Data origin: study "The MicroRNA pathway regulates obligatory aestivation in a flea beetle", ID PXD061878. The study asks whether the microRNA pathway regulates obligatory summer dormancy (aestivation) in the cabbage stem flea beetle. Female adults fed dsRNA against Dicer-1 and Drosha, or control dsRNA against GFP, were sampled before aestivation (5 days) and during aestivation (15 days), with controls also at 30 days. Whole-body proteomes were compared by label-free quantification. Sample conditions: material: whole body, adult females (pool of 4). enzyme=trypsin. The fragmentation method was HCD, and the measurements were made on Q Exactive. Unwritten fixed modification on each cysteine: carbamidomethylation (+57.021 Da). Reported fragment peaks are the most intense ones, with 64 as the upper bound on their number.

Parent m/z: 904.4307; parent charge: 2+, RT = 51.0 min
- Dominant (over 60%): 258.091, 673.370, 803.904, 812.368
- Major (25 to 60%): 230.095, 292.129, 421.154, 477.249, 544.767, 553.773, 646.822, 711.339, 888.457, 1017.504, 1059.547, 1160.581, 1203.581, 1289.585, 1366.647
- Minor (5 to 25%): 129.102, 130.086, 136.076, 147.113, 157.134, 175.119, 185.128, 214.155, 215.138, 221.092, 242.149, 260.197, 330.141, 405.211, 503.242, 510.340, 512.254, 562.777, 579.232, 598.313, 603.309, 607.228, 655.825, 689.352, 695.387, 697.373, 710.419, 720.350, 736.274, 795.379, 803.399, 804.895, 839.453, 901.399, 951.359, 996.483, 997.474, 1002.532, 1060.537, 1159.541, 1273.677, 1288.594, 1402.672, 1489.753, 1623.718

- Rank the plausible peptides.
  AIPCYWESQPVGCLK (near certain, 99%)

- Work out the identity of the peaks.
  147.113: y1
260.197: y2
477.249: y4
673.370: y6
888.457: y8
1017.504: y9
1203.581: y10
1366.647: y11
1623.718: y13
812.368: y13 2+
185.128: b2
129.102: y1-H2O
130.086: y1-NH3
157.134: a2
421.154: internal-PCY
736.274: internal-PCYWE
136.076: immonium Y

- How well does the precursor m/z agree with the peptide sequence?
  Using the theoretical m/z of 904.4289, one obtains an error of +2.0 ppm.

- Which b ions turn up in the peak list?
  b2.

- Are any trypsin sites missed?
  There are none.

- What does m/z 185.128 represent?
  m/z 185.128 corresponds to b2, i.e. the first 2 residues (AI), charge 1+.